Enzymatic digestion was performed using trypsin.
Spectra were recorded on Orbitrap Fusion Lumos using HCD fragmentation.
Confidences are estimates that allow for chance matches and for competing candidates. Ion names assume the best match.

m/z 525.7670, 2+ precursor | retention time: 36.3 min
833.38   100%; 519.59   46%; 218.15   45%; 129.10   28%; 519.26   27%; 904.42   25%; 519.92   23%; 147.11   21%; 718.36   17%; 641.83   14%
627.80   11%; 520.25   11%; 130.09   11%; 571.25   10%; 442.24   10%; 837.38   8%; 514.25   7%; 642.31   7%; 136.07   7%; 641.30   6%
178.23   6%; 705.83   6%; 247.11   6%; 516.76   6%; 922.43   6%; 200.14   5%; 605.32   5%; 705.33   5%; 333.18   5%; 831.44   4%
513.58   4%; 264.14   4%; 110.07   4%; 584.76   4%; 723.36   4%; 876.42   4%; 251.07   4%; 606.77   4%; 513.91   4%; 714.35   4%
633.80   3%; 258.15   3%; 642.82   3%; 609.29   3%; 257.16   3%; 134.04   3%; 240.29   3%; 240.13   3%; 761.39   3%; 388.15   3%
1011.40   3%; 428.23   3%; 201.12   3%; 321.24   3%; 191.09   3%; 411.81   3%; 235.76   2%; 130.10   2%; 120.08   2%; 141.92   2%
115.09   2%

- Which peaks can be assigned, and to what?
  m/z 120.08: immonium F
m/z 129.10: y1-18
m/z 130.09: y1-17
m/z 130.10: y1-18 iso1
m/z 147.11: y1
m/z 200.14: y2-18
m/z 201.12: y2-17
m/z 218.15: y2
m/z 333.18: y3
m/z 442.24: b4
m/z 516.76: prec-18(2+)
m/z 609.29: y5
m/z 718.36: b6
m/z 833.38: b7
m/z 876.42: a8
m/z 904.42: b8

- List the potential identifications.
  GRLDFEDAK, very likely

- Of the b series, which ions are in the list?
  b4, b6, b7 and b8.

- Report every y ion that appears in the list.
  y1, y2, y3 and y5.

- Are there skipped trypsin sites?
  1 (after R2).

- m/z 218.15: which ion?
  m/z: 218.15 | Ion: y2 | Description: the last 2 residues (AK), charge 1+